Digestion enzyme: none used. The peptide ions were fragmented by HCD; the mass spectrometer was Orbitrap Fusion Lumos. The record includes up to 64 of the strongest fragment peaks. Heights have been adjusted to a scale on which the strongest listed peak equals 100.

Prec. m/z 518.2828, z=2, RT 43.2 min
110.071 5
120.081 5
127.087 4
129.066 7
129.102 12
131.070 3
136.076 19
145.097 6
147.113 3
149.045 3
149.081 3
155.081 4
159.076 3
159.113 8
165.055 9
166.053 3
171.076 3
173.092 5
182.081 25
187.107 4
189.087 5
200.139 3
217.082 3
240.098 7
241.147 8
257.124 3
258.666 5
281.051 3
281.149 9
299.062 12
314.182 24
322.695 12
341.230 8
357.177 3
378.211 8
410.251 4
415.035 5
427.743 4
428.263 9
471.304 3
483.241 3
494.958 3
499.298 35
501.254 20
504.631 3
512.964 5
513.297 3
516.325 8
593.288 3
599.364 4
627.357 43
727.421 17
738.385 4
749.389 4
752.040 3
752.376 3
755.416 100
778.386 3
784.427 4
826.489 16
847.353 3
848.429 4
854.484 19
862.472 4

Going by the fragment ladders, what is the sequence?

Taking the precursor at m/z 518.2828 with its charge of 2+, we get a neutral mass of 1034.551 Da.

b ions in order from the N-terminus, measured from a proton (1.007):
b? 341.230: +340.223 = a gap of unknown composition
b? 428.263: +87.033 = S
b? 499.298: +71.035 = A
b? 627.357: +128.059 = Q
b? 755.416: +128.059 = Q
b? 854.484: +99.068 = V
Delta (MH+ - H2O - last b): 163.06 = Y

What the steps support is {340.223}SAQQVY; they leave the rest open.

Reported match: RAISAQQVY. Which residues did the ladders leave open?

RAI accounts for the 340.223 gap (calc. 340.222).
Calculated mass 1034.551 Da; observed 1034.551 Da.

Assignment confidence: almost certain, 99%
Annotated peaks: 136.076 Imm-Y, 159.076 int(SA), 182.081 y1+, 241.147 b5-H2O++, 257.124 int(QQ), 281.149 y2+, 314.182 b6++, 341.230 b3+, 378.211 b7++, 410.251 b4-H2O+, 427.743 b8++, 428.263 b4+, 471.304 a5+, 499.298 b5+, 599.364 a6+, 627.357 b6+, 727.421 a7+, 738.385 b7-NH3+, 755.416 b7+, 826.489 a8+, 854.484 b8+